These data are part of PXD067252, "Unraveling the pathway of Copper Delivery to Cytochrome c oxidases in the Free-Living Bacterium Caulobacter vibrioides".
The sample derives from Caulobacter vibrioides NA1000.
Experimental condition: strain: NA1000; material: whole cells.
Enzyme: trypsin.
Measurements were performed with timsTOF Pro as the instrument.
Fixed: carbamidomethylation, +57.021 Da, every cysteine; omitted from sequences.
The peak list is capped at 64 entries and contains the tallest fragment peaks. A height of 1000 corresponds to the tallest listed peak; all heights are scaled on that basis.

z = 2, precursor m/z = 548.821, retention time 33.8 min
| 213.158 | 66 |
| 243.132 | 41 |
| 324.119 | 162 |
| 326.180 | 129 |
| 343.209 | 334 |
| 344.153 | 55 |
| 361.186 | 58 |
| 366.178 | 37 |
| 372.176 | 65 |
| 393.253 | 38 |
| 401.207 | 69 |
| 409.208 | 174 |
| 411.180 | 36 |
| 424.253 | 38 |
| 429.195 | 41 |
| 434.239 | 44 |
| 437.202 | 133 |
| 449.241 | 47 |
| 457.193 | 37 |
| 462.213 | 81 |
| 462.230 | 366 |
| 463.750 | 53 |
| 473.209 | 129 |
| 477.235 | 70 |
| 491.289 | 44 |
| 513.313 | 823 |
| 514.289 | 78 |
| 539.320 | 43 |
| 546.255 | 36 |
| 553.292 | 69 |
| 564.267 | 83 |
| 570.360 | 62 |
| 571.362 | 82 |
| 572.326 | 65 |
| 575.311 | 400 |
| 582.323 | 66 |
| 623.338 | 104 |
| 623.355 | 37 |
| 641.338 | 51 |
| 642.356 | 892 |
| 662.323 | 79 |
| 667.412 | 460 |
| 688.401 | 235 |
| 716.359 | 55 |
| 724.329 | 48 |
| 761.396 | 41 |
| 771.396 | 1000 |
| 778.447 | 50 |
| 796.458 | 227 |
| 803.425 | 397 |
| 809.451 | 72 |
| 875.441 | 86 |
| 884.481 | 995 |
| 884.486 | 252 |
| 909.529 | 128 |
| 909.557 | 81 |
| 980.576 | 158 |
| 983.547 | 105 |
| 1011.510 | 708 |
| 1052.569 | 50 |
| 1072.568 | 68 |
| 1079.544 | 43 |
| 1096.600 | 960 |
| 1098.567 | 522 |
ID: LVLEEGLPAR
ID confidence: very high, 99%
Elemental formula: C49H85N13O15
Calculated mass: 1095.6288 Da
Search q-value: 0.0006
Source protein: Serine-pyruvate aminotransferase (CCNA_02687, A0A0H3CB84)
Location: 300-309
Precursor neutral mass: 1095.627 Da
Interpreted peaks: 213.158 -> b2, 326.180 -> y3-NH3, 343.209 -> y3, 372.176 -> LEE internal, 429.195 -> LEEG internal, 513.313 -> y5, 623.338 -> b6-H2O, 642.356 -> y6, 771.396 -> y7, 884.481 -> y8, 983.547 -> y9